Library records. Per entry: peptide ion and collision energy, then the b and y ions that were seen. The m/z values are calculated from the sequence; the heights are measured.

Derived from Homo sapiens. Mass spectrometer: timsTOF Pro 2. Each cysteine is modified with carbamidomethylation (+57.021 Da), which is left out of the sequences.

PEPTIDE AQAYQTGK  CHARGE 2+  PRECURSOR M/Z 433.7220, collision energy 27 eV
667.34=100 [y6]  305.18=74 [y3]  596.30=50 [y5]  200.10=43 [b2]  433.24=23 [y4]  271.14=20 [b3]

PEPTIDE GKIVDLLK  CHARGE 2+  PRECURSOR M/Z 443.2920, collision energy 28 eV
700.46=100 [y6]  488.31=62 [y4]  299.21=56 [b3]  373.28=43 [y3]  587.38=43 [y5]  260.20=38 [y2]
513.30=22 [b5]  626.39=18 [b6]  739.47=10 [b7]

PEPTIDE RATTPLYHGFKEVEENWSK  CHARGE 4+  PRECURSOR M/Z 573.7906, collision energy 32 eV
803.44=100 [b7]  701.37=96 [b12^2+]  891.42=86 [y7]  640.38=75 [b6]  510.74=67 [y8^2+]  534.27=39 [y4]
430.24=30 [b4]  329.19=29 [b3]  420.22=29 [y3]  663.31=14 [y5]  940.50=13 [b8]

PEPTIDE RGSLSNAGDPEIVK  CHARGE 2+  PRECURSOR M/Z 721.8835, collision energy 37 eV
1197.59=100 [b12]  858.41=77 [b9]  615.32=71 [b6]  585.36=66 [y5]  359.27=55 [y3]  942.49=45 [y9]
488.31=41 [y4]  955.46=38 [b10]  1084.50=17 [b11]  743.38=15 [b8]  501.28=13 [b5]  1296.65=13 [b13]

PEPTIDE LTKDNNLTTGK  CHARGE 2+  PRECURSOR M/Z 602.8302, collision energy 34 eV
686.35=100 [b6]  1091.57=100 [y10]  900.48=90 [b8]  862.43=44 [y8]  990.52=41 [y9]  519.31=19 [y5]

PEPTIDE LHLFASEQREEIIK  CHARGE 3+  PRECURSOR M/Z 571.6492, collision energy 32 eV
731.90=100 [y12^2+]  364.23=65 [b3]  727.38=65 [b12^2+]  675.36=61 [y11^2+]  502.32=51 [y4]  601.82=43 [y10^2+]
670.83=39 [b11^2+]  1453.74=37 [b12]  1340.66=35 [b11]  251.15=29 [b2]  511.30=29 [b4]  582.34=27 [b5]
458.27=25 [y7^2+]  1044.57=25 [y8]  1131.60=23 [y9]  669.37=11 [b6]  1202.64=10 [y10]

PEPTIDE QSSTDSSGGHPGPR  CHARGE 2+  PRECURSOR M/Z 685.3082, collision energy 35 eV
426.25=100 [y4]  764.38=81 [y8]  1067.49=61 [y11]  620.33=46 [y6]  677.35=33 [y7]  329.19=30 [y3]
1098.44=29 [b12]  1154.52=26 [y12]  1241.55=20 [y13]  851.41=19 [y9]  563.30=10 [y5]  944.37=9 [b10]
966.44=9 [y10]

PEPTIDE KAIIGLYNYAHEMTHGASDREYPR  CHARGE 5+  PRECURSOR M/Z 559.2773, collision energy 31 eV
525.75=100 [y9^2+]  710.33=94 [y12^2+]  360.69=89 [y5^2+]  644.81=71 [y11^2+]  313.22=70 [b3]  483.33=67 [b5]
1017.45=60 [y17^2+]  843.38=57 [y14^2+]  594.28=49 [y10^2+]  435.24=38 [y3]  774.85=33 [y13^2+]  720.38=32 [y5]
878.89=19 [y15^2+]  1107.62=19 [b10]  596.41=17 [b6]

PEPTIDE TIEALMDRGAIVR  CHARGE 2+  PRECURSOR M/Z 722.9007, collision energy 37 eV
917.50=100 [y8]  344.18=84 [b3]  1030.58=72 [y9]  528.30=63 [b5]  415.22=61 [b4]  515.33=43 [y5]
930.47=28 [b8]  1101.62=15 [y10]

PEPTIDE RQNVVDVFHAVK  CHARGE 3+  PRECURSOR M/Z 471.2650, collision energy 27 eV
498.28=100 [b4]  815.44=84 [y7]  712.37=77 [b6]  399.21=71 [b3]  700.41=71 [y6]  317.22=50 [y3]
958.51=47 [b8]  601.35=18 [y5]  811.44=16 [b7]

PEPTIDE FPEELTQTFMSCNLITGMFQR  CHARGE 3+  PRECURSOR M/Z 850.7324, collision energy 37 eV
739.36=100 [y6]  581.29=55 [y4]  1224.56=55 [b10]  1326.63=55 [y11]  638.31=51 [y5]  503.21=48 [b4]
1093.52=45 [b9]  717.35=43 [b6]  852.44=38 [y7]  616.30=33 [b5]  1079.57=33 [y9]  450.25=31 [y3]
845.40=30 [b7]  802.87=28 [y13^2+]  853.40=26 [y14^2+]  1239.60=26 [y10]  965.52=24 [y8]  1457.67=13 [y12]
946.45=12 [b8]

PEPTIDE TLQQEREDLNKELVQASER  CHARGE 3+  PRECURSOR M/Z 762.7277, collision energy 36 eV
462.23=100 [y4]  742.87=95 [b12^2+]  587.31=91 [y10^2+]  931.48=74 [y8]  1227.60=68 [b10]  756.40=65 [b6]
848.95=58 [b14^2+]  799.41=54 [b13^2+]  590.29=51 [y5]  391.19=46 [y3]  802.44=40 [y7]  689.36=39 [y6]